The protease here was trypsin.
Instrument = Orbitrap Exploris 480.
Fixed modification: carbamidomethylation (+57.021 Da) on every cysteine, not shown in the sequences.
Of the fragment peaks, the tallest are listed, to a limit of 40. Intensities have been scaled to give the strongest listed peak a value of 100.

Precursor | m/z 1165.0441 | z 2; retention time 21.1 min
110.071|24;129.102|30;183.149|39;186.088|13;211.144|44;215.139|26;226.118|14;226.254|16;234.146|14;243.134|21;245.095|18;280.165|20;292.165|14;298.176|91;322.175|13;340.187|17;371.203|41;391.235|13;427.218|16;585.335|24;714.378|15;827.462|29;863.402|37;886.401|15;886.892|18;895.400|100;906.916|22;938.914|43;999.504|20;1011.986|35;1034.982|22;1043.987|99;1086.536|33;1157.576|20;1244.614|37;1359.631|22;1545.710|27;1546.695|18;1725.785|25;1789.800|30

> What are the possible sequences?
EIPLSPM[+15.9949]GEDSASGDIETLHSK - 0.99

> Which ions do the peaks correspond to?
110.07 (Imm-H) | 129.10 (y1-H2O) | 183.15 (int IP-CO) | 211.14 (int IP) | 215.14 (a2) | 234.15 (y2) | 243.13 (b2) | 245.10 (int PM[+15.9949]) | 280.17 (int PLS-H2O) | 298.18 (int PLS) | 322.18 (b3-H2O) | 340.19 (b3) | 371.20 (y3) | 585.34 (y5) | 714.38 (y6) | 827.46 (y7) | 863.40 (y17-CH4SO²⁺) | 886.40 (y17-H2O²⁺) | 886.89 (y17-NH3²⁺) | 895.40 (y17²⁺) | 906.92 (y18-CH4SO²⁺) | 938.91 (y18²⁺) | 999.50 (y9) | 1011.99 (y20-CH4SO²⁺) | 1034.98 (y20-H2O²⁺) | 1043.99 (y20²⁺) | 1086.54 (y10) | 1157.58 (y11) | 1244.61 (y12) | 1359.63 (y13) | 1545.71 (y15) | 1725.79 (y17-CH4SO) | 1789.80 (y17)